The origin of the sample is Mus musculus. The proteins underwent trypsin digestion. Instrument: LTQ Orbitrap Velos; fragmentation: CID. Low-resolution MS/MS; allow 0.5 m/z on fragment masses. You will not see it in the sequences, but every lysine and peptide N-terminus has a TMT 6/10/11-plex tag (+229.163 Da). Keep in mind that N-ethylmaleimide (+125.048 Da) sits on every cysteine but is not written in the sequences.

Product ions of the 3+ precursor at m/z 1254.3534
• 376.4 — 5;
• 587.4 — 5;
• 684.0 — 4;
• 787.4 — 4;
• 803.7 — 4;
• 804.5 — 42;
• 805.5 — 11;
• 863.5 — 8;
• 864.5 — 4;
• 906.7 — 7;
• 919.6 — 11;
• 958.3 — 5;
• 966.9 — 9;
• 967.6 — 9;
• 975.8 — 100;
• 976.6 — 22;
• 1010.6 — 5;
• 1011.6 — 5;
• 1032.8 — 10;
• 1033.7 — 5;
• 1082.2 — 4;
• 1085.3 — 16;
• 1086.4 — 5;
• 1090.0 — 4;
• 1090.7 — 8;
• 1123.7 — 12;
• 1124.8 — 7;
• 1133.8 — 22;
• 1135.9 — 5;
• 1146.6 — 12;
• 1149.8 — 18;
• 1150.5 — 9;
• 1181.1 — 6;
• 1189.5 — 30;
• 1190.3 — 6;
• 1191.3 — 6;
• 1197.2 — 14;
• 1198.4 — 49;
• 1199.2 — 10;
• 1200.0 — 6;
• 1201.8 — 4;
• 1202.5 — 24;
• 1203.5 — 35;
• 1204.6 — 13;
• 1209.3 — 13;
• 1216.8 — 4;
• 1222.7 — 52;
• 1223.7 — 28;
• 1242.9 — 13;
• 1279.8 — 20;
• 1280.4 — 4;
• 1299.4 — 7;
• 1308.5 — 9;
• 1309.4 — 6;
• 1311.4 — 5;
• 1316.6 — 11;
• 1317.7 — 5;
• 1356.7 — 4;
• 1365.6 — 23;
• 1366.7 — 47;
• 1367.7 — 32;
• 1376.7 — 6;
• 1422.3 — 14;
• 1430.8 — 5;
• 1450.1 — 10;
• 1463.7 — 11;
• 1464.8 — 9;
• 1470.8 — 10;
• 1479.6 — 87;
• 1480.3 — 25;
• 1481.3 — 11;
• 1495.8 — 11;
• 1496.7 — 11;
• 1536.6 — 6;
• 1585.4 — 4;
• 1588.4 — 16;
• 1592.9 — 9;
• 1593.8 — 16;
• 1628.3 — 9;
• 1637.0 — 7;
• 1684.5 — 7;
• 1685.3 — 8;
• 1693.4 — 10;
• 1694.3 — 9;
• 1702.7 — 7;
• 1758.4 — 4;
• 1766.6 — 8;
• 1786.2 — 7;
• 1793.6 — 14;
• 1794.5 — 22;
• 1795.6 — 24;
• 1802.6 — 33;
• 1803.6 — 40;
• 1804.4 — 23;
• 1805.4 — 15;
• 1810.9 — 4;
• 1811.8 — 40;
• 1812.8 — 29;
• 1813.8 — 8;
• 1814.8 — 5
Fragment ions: y13^2 = 975.8; b20^2 = 1479.6; y18^2 = 1198.4; b7 = 1366.7; y5 = 804.5; b12 = 1811.8; y9 = 1203.5; b7 13C = 1367.7; b12 13C = 1812.8; b18^2 = 1365.6; y17^2 = 1133.8; b16^2 = 1279.8; b14^2 = 1149.8; b22^2 = 1593.8; b13^2 = 1085.3; y9 13C = 1204.6; b5 = 1123.7; y8 = 1146.6; y10 = 1316.6; b8 = 1495.8; y5 13C = 805.5; y6 = 919.6; b8 13C = 1496.7; y11 = 1463.7; b24^2 = 1693.4; y22^2 = 1450.1; y14^2 or y7 = 1032.8; y11 13C = 1464.8; b23-NH3^2 or b23-H2O^2 = 1628.3; b17^2 = 1308.5; y12 = 1592.9; b3 = 863.5; b5 13C = 1124.8; b23^2 = 1637.0; b1 = 587.4; b4 = 1010.6; y1 = 376.4; y10 13C = 1317.7; b3 13C = 864.5; y5-NH3 = 787.4; y16^2 = 1090.0; b7^2 = 684.0
Putative peptide: KFEFIQDESGGDKEFLGNLDNNSLK (prob. 99%)
Modifications: only the fixed ones
Elemental formula: C157[13C]16H270N36[15N]4O52
Mass error: +6.7 ppm
Cleavages seen: 19 of 24
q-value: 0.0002
Protein: Lactadherin (Mfge8, P21956)
Location: 246-270
Residues the ladder does not order: F2-E3, Q6-D7, G10-D12